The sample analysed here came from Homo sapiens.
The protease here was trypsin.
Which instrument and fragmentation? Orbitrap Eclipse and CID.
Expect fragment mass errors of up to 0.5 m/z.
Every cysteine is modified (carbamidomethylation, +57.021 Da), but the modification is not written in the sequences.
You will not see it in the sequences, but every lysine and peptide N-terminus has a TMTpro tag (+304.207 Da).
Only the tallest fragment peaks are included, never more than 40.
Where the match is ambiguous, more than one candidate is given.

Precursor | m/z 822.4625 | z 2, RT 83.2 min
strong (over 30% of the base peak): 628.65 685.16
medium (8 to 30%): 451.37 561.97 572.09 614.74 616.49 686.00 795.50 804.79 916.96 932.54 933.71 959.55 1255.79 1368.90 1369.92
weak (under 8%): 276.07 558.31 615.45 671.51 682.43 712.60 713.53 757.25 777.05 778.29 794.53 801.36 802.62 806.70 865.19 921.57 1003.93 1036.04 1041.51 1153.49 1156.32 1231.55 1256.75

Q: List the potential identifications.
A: ELFTHPLILPC, very strong, 99%

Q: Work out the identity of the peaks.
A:
- y2, 276.07
- y5, 615.45
- b4, 795.50
- b5, 932.54
- b7++, 572.09
- b8, 1255.79
- b8++, 628.65
- b9, 1368.90
- b9++, 685.16
- b5 isotope, 933.71
- b8 isotope, 1256.75

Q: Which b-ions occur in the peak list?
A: b4, b5, b7, b8 and b9.

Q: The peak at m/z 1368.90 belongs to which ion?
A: The m/z 1368.90 peak is b9, meaning the first 9 residues (ELFTHPLIL), charge 1+.

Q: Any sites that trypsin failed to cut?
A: Zero missed sites.

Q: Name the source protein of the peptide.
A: E3 ubiquitin-protein ligase TRIM36 (TRIM36, Q9NQ86), residues 38 to 48.